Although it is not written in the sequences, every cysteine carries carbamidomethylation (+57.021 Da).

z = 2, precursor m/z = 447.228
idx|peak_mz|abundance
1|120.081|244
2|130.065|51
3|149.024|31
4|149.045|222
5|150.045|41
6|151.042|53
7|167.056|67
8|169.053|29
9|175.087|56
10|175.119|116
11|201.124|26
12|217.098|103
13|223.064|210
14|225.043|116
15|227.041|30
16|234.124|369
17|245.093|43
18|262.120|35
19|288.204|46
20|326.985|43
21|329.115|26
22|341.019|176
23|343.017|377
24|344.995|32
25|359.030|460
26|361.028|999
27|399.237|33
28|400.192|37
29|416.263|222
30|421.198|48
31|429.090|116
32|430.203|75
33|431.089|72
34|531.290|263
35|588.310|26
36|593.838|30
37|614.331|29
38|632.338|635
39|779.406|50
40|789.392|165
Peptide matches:
  NFTDQLR [secure]
Mods: none
Chemical formula: C38H60N12O13
Protein match: Protein argonaute-1 (AGO1, Q9UL18)
Residues: 467-473
Species: Homo sapiens
Ions assigned:
* 632.34 = y_5
* 234.12 = a_2
* 531.29 = y_4
* 120.08 = immonium F
* 416.26 = y_3
* 175.12 = y_1
* 779.41 = y_6
* 288.20 = y_2
* 245.09 = b_2-NH3
* 262.12 = b_2
* 399.24 = y_3-NH3
* 614.33 = y_5-H2O

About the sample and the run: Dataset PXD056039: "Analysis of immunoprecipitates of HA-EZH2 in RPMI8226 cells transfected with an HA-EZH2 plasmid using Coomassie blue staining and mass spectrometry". In terms of species, the sample is from Homo sapiens. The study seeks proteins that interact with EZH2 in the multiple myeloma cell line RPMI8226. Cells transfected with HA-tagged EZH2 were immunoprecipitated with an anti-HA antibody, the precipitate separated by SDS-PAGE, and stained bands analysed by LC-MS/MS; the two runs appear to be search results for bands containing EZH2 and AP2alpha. Recorded for this sample: strain: RPMI8226; material: myeloma cell line immunoprecipitate; genotype: transfected with HA-EZH2 plasmid; treatment: anti-HA immunoprecipitation (bait HA-EZH2); extract: anti-HA immunoprecipitate, SDS-PAGE gel band, trypsin digest. Protease used: trypsin. Tandem mass spectra were obtained on LTQ Orbitrap by means of HCD fragmentation.